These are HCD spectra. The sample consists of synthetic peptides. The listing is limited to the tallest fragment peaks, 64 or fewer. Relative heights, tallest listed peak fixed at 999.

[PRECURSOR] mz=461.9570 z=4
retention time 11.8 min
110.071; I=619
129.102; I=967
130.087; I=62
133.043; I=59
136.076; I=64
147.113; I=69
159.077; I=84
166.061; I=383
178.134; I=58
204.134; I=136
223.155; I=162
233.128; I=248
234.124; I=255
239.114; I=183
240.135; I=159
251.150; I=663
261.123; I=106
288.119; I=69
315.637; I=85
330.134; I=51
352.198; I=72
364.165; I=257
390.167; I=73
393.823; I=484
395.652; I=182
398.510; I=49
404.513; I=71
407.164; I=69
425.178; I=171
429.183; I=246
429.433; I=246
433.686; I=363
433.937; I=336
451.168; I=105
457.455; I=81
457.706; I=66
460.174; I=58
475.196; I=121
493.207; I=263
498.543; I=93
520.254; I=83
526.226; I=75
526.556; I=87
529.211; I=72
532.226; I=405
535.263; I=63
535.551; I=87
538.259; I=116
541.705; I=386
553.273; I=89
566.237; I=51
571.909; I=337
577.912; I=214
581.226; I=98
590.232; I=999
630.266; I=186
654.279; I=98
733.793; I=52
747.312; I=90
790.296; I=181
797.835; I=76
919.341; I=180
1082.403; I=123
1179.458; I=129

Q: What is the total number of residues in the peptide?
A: 15 amino acid residues.

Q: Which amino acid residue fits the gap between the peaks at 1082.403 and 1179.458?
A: For a gap of 97.055, the match is proline (P), with residue mass 97.053.

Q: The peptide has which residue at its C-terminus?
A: Residue: lysine (K).

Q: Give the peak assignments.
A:
147.113 → y_1+
204.134 → y_2+
364.165 → y_3+
493.207 → y_4+
630.266 → y_5+
315.637 → y_5++
790.296 → y_6+
395.652 → y_6++
919.341 → y_7+
460.174 → y_7++
1082.403 → y_8+
541.705 → y_8++
1179.458 → y_9+
590.232 → y_9++
393.823 → y_9+++
654.279 → y_10++
747.312 → y_12++
498.543 → y_12+++
797.835 → y_13++
532.226 → y_13+++
577.912 → y_14+++
433.686 → y_14++++
251.150 → b_2+
352.198 → b_3+
538.259 → b_5+
129.102 → y_1-H2O+
130.087 → y_1-NH3+
475.196 → y_4-H2O+
451.168 → y_7-H2O++
581.226 → y_9-H2O++
520.254 → b_5-H2O+
223.155 → a_2+
457.455 → prec-H2O++++
159.077 → TG internal
233.128 → PY-CO internal
239.114 → HT internal
261.123 → PY internal
288.119 → TGE internal
390.167 → PYE internal
425.178 → HTGE internal
110.071 → Imm-H
133.043 → Imm-C(cam)
136.076 → Imm-Y
433.937 → y_14++++ isotope
457.706 → prec-H2O++++ isotope

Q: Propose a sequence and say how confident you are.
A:
- IHTGEKPYEC(+57.02)HEC(+57.02)GK (99%)